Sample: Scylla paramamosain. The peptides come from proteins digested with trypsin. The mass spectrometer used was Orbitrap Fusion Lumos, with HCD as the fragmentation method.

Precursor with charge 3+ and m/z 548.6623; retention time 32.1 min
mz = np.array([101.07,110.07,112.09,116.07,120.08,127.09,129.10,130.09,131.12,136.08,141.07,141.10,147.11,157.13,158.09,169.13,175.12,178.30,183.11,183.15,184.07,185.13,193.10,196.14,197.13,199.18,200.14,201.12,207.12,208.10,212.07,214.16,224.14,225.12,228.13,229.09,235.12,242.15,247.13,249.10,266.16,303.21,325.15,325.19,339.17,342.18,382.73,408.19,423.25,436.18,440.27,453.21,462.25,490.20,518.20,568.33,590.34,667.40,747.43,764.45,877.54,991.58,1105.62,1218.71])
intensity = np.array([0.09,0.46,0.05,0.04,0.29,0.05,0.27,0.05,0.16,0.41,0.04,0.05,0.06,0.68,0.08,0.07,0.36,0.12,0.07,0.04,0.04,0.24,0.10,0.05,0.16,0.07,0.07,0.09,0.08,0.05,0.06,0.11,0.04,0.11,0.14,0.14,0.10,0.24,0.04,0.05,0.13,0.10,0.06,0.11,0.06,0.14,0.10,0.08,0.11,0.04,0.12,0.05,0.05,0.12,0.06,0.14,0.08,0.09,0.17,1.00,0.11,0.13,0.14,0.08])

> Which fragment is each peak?
764.45 y6; 157.13 a2; 110.07 immonium H; 175.12 y1; 185.13 b2; 242.15 internal LQ; 747.43 y6-NH3; 197.13 internal PV; 228.13 internal LN; 342.18 internal LNN; 229.09 internal NN; 568.33 y4; 1105.62 y9; 266.16 internal HK; 991.58 y8; 440.27 y3; 325.19 internal NLP; 214.16 internal LQ-CO; 877.54 y7; 423.25 y3-NH3; 303.21 y2; 382.73 y6++; 667.40 y5; 101.07 immonium Q; 590.34 internal PVQHK; 1218.71 y10; 158.09 y1-NH3; 169.13 internal PV-CO; 200.14 internal LN-CO; 462.25 internal PVQH; 112.09 immonium R-NH3

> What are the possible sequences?
AILQLNNLPVQHKR
Match confidence: 0.99

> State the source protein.
Sxl-2 (O3P69_018040, A0A6M4APN6), residues 76 to 89; number of other genes with the same peptide: 1.